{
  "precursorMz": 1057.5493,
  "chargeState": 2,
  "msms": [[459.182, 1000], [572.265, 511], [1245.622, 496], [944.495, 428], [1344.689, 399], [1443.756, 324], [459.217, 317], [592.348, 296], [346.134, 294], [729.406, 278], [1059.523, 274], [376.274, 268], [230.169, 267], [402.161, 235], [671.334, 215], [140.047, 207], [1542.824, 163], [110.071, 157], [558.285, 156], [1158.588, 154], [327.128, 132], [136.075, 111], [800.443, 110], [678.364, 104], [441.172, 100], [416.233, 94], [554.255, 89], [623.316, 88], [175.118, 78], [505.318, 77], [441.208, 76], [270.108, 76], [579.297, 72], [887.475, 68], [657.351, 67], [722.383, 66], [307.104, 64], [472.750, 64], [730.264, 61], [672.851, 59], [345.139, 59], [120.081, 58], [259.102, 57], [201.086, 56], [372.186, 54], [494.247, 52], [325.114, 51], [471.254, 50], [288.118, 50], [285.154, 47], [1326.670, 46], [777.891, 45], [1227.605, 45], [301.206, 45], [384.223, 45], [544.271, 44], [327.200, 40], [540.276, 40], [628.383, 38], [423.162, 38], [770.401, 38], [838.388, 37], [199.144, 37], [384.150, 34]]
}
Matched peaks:
| m/z | ion |
|---|---|
| 376.274 | y1 +K(tmt) |
| 505.318 | y2 +E |
| 592.348 | y3 +S |
| 729.406 | y4 +H |
| 800.443 | y5 +A |
| 887.475 | y6 +S |
| 944.495 | y7 +G |
| 1059.523 | y8 +D |
| 1158.588 | y9 +V |
| 1245.622 | y10 +S |
| 623.316 | y10^2 |
| 1344.689 | y11 +V |
| 672.851 | y11^2 |
| 1443.756 | y12 +V |
| 722.383 | y12^2 |
| 1542.824 | y13 +V |
| 201.086 | b2 +(ac)-AS |
| 288.118 | b3 +S |
| 345.139 | b4 +G |
| 402.161 | b5 +G |
| 459.182 | b6 +G |
| 572.265 | b7 +L |
| 671.334 | b8 +V |
| 770.401 | b9 +V |
| 1227.605 | b14 |
| 1326.670 | y11-H2O |
| 270.108 | b3-H2O |
| 327.128 | b4-H2O |
| 384.150 | b5-H2O |
| 441.172 | b6-H2O |
| 554.255 | b7-H2O |
| 544.271 | a7 |
| 199.144 | internal VV |
| 259.102 | internal SGGG |
| 285.154 | internal GGGL |
| 327.200 | internal GGLV |
| 110.071 | imm(H) |
| 230.169 | intact tag |
Possible peptides:
#1 (ac)-ASSGGGLVVVSVDGSAHSEK(tmt) (confidence 0.99)
Modified residues: acetylation on the N-terminus and a TMT 6/10/11-plex tag on K20; Formula: C86[13C]4H149N24[15N]O33; Error: -0.6 ppm; Explained intensity: 75%; Bond coverage: 18 of 19; Order taken from the database: A1-S2

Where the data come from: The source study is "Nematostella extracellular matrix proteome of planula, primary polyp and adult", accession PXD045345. Origin (species): Nematostella vectensis. The sample: material: decellularized mesoglea (extracellular matrix). Digest: trypsin. Instrument = Q Exactive.